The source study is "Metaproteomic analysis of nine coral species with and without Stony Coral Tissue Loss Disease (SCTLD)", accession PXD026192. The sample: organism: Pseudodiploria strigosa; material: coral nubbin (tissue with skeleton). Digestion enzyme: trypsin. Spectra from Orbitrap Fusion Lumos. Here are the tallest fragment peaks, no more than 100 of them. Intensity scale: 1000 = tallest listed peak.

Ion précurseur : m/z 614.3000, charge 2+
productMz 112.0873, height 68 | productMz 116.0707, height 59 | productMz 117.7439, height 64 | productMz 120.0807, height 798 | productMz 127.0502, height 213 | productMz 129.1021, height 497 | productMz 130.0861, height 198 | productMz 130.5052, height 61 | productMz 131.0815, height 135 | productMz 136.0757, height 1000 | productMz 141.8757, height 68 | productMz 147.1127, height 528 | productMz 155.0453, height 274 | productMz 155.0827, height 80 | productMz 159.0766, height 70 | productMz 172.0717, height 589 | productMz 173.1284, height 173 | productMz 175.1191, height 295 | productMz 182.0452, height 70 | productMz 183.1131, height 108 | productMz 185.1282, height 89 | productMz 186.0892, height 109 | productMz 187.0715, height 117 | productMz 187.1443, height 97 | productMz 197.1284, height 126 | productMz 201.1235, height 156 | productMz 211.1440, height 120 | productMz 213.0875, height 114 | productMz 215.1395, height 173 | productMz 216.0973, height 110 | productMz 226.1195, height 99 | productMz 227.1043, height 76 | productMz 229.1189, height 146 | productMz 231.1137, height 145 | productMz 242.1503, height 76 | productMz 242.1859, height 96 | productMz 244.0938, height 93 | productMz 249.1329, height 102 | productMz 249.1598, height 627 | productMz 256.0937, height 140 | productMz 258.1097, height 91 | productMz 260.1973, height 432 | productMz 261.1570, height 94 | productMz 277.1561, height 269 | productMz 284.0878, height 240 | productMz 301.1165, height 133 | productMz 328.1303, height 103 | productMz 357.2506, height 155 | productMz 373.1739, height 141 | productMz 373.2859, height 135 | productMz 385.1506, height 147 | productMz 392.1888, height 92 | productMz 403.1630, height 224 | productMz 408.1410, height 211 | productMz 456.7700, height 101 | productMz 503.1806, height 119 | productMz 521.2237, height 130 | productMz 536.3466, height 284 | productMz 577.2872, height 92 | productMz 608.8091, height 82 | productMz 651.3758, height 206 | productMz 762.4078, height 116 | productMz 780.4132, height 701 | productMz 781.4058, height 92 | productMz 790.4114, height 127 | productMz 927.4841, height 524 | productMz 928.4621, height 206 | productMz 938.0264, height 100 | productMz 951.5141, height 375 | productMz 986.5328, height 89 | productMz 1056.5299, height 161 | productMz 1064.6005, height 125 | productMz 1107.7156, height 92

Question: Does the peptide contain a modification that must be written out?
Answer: Nope.

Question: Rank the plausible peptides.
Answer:
#1 GNEFEDYLLK [confident]

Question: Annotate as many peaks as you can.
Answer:
  147.1127 y1
  260.1973 y2
  373.2859 y3
  536.3466 y4
  651.3758 y5
  780.4132 y6
  927.4841 y7
  1056.5299 y8
  172.0717 b2
  301.1165 b3
  129.1021 y1-H2O
  130.0861 y1-NH3
  242.1859 y2-H2O
  762.4078 y6-H2O
  155.0453 b2-NH3
  284.0878 b3-NH3
  216.0973 NE-CO internal
  244.0938 NE internal
  249.1598 YL-CO internal
  277.1561 YL internal
  408.1410 EDY internal
  521.2237 EDYL internal
  120.0807 Imm-F
  136.0757 Imm-Y

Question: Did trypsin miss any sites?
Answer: No missed sites.

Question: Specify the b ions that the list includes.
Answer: b2 and b3.

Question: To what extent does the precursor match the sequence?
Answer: The m/z calculates to 614.2982, so the error is +2.9 ppm.